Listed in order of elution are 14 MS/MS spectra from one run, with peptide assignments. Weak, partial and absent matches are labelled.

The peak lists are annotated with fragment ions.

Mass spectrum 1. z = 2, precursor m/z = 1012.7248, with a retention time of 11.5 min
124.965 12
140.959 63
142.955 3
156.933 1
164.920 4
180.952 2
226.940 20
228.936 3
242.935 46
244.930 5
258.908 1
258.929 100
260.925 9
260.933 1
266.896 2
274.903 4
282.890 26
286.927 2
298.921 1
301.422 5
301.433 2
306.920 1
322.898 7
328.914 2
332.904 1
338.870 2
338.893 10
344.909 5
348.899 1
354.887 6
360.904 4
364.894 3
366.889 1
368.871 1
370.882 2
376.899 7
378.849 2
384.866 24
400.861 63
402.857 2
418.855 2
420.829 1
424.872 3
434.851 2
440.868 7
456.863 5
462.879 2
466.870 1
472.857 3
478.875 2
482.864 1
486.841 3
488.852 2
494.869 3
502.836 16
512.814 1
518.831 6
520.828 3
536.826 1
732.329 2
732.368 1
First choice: none found

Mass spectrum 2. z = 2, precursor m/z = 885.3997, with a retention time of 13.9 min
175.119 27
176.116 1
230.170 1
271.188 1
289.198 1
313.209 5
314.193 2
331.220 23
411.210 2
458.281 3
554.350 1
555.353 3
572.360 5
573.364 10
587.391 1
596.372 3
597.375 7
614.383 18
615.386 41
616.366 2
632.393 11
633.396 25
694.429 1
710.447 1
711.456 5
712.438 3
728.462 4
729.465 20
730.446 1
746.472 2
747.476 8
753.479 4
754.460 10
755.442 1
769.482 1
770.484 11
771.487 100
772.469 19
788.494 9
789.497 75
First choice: no reliable match

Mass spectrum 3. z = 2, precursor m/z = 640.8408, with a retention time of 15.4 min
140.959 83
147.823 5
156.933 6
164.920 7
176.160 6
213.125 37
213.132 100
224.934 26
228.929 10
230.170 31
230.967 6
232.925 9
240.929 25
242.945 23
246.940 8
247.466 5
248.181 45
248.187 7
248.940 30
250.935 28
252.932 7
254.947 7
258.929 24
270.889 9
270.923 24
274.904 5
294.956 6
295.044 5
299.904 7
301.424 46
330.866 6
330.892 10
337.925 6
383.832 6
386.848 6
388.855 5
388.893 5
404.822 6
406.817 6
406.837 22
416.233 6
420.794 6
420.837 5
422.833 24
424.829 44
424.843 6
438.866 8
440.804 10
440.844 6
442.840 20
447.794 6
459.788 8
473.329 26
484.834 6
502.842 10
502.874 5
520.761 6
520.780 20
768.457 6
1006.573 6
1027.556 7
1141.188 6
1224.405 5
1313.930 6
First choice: unidentified

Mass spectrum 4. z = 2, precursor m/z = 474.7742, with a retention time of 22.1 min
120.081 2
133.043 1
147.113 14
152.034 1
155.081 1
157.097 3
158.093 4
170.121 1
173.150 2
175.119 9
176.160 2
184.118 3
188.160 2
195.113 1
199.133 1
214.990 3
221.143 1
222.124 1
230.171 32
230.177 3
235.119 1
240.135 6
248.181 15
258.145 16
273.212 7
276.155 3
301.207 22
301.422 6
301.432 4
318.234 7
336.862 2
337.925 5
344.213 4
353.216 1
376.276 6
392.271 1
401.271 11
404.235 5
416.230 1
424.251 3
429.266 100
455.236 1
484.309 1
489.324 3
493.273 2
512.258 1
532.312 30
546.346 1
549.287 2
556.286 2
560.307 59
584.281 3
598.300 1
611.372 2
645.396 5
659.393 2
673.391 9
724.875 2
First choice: no confident match

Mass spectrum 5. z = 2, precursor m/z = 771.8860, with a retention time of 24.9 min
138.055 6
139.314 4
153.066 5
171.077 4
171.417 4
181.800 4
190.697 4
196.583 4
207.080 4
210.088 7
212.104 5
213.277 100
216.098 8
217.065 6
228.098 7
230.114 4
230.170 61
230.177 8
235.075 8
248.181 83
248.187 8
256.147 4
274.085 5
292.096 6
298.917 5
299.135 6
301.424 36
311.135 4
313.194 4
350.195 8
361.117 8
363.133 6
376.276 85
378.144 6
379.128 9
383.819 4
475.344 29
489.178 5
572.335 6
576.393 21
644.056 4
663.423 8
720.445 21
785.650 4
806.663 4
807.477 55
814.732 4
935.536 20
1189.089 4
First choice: no confident match

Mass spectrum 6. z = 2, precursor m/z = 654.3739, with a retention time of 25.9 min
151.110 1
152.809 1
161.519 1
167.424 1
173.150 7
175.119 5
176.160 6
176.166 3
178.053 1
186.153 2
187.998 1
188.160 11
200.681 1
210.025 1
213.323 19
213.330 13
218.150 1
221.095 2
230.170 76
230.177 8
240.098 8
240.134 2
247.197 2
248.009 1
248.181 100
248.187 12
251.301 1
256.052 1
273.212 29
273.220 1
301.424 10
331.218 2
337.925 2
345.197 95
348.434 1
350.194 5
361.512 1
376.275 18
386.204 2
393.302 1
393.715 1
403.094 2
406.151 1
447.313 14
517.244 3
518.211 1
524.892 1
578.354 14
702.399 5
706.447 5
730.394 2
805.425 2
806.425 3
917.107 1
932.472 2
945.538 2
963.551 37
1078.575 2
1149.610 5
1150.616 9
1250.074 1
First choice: none found

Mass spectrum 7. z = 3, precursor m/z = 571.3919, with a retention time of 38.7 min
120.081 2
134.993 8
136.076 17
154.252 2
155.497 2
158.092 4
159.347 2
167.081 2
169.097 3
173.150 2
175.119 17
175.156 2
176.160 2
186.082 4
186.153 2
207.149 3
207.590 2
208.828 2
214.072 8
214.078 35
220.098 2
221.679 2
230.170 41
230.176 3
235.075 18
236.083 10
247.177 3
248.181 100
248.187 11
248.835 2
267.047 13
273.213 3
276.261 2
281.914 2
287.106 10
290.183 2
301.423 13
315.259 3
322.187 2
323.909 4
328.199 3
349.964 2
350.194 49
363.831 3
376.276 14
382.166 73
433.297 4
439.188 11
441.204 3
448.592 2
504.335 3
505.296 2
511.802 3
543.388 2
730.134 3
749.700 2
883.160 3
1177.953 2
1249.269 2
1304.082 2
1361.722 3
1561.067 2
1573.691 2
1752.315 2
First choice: no confident match

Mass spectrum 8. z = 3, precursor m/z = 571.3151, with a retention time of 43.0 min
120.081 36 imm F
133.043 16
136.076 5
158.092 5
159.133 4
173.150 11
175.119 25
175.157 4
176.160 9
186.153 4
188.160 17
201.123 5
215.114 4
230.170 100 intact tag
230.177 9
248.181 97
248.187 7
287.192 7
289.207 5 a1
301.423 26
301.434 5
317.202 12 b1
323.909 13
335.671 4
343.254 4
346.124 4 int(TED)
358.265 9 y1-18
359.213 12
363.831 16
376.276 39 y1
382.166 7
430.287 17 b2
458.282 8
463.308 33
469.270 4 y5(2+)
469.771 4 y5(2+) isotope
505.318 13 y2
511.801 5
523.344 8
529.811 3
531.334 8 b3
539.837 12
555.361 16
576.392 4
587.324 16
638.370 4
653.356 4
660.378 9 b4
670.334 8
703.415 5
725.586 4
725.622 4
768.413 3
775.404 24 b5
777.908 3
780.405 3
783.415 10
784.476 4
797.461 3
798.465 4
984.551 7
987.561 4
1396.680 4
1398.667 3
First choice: [+229.1629]-SLTEDFEREK[+229.1629]
How sure: very likely
Modified residues: a TMT 6/10/11-plex tag on the N-terminus and a TMT 6/10/11-plex tag on K10
Monoisotopic mass: 1710.9194 Da
Bonds covered: 7 of 9
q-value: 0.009
Organism: Mus musculus

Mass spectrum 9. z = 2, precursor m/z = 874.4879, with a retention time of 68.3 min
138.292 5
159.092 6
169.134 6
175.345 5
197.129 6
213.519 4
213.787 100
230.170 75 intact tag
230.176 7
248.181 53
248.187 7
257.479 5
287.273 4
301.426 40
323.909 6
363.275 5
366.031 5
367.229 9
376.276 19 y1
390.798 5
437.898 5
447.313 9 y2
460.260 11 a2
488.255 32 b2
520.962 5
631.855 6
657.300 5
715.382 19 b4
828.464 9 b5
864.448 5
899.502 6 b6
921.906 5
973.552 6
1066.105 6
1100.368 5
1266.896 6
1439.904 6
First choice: [+229.1629]-EEINIAC[+57.0215]IEAK[+229.1629]
How sure: very likely
Modified residues: a TMT 6/10/11-plex tag on the N-terminus, carbamidomethylation on C7 and a TMT 6/10/11-plex tag on K11
Monoisotopic mass: 1746.9592 Da
Bonds covered: 6 of 10
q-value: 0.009
Organism: Mus musculus

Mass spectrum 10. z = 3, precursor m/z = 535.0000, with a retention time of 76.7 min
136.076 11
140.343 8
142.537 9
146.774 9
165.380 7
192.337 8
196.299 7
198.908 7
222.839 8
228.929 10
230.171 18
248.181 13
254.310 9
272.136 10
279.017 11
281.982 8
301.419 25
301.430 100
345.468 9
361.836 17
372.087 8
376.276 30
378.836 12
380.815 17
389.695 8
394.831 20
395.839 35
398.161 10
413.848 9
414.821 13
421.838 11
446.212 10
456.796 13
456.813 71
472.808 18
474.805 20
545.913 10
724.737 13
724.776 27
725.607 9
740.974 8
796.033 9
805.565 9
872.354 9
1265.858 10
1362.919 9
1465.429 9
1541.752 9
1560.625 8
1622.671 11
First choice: none found

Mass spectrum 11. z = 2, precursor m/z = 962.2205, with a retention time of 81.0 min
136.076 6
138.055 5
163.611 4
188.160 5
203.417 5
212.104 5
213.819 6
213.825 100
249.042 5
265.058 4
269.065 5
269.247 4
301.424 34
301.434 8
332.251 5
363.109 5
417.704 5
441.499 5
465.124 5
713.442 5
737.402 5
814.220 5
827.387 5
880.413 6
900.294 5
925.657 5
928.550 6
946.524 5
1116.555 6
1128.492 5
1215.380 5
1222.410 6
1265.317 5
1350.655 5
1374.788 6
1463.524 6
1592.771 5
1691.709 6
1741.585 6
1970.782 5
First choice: unknown

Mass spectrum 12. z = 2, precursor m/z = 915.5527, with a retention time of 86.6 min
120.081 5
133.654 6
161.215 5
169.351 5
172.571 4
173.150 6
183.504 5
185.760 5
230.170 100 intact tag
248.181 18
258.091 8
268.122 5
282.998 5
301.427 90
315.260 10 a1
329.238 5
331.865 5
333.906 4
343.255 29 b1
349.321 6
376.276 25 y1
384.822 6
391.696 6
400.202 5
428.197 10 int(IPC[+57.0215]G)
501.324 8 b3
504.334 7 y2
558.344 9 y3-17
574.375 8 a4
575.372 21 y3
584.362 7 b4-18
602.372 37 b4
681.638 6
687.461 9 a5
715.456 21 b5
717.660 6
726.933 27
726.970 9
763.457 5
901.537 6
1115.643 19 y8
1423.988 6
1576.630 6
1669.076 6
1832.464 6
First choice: [+229.1629]-LTGTIPC[+57.0215]GLLAQK[+229.1629]
How sure: near certain
Modified residues: a TMT 6/10/11-plex tag on the N-terminus, carbamidomethylation on C7 and a TMT 6/10/11-plex tag on K13
Monoisotopic mass: 1829.0850 Da
Bonds covered: 7 of 12
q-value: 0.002
Organism: Mus musculus

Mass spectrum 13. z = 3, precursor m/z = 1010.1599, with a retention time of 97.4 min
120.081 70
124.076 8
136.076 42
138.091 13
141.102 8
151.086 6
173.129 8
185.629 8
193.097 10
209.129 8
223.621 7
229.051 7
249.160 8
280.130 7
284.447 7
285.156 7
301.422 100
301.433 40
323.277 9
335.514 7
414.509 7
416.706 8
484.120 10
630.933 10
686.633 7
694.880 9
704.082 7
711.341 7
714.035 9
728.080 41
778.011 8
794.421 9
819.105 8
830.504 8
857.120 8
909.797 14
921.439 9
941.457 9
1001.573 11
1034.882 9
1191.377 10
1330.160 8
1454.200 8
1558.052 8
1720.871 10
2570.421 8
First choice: unidentified

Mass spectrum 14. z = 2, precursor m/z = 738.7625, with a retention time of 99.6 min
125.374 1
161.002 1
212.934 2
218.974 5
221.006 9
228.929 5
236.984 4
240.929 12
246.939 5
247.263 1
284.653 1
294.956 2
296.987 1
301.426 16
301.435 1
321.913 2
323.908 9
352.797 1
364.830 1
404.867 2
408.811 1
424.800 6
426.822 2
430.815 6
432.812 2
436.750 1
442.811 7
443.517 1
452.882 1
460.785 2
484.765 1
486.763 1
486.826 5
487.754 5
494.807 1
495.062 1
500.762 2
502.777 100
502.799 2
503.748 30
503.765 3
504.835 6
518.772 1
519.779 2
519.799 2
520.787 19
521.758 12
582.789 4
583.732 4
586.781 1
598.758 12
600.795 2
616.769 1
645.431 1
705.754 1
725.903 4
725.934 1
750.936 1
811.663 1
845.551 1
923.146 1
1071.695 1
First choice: no peptide assigned

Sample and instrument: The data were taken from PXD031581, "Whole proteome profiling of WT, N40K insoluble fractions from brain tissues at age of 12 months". The sample material stems from Mus musculus. Sample details: run type: fraction series; material: hippocampus; time: 12 months of age; extract: RIPA-insoluble fraction (8 M urea, 2% SDS); tmt mix: wild type and N40K transgenic; fraction: 34. Digestion enzyme: trypsin. The mass spectrometer used was Q Exactive HF, with HCD as the fragmentation method.